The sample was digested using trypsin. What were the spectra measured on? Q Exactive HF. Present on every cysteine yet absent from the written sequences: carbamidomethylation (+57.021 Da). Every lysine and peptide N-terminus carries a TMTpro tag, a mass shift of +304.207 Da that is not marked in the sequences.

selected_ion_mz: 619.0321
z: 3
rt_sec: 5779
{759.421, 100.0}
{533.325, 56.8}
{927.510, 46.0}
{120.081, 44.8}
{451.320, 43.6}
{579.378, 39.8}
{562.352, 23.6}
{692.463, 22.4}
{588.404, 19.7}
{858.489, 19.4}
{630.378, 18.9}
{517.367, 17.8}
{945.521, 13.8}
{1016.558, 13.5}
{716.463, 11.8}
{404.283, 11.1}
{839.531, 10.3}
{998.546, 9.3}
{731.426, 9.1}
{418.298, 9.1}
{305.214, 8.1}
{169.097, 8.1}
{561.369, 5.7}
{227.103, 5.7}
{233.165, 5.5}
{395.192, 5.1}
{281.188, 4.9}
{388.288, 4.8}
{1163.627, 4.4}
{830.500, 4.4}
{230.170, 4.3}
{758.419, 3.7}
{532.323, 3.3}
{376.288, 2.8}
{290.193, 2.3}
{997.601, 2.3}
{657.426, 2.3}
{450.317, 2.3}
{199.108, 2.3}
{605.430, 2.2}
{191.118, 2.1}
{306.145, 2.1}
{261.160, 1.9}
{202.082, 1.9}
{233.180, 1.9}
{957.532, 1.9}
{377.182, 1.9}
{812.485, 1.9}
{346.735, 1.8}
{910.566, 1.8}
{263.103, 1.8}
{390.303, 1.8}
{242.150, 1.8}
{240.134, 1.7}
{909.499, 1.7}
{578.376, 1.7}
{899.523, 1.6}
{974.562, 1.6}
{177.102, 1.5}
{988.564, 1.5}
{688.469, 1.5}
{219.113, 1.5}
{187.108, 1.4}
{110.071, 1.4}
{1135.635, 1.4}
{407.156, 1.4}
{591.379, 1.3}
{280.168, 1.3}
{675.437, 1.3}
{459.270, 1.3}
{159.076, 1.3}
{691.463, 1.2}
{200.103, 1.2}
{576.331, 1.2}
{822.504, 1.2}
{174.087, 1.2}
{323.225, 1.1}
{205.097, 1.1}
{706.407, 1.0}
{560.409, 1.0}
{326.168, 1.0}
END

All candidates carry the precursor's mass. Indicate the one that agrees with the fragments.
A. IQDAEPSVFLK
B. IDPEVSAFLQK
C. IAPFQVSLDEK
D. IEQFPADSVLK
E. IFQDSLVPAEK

Choice B, IDPEVSAFLQK. How many b and y ions does each candidate match? 2 for A, 16 for B, 2 for C, 2 for D and 2 for E.

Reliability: confident
Interpreted peaks:
759.421 b4
533.325 b2
927.510 b6-18
120.081 immonium F
451.320 y1
579.378 y2
562.352 y2-17
692.463 y3
858.489 b5
630.378 b3
945.521 b6
1016.558 b7
839.531 y4
998.546 b7-18
731.426 a4
418.298 b1
305.214 whole tag
169.097 internal-VS-18
561.369 y2-18
227.103 internal-PE
233.165 internal-FL-28
1163.627 b8
830.500 a5
290.193 y2(2+)
997.601 y6
199.108 internal-PE-28
191.118 internal-AF-28
306.145 internal-SAF
261.160 internal-FL
346.735 y3(2+)
910.566 y5
390.303 a1
242.150 internal-LQ
988.564 a7
219.113 internal-AF
187.108 internal-VS
1135.635 a8
675.437 y3-17
159.076 internal-SA
822.504 y4-17
326.168 internal-PEV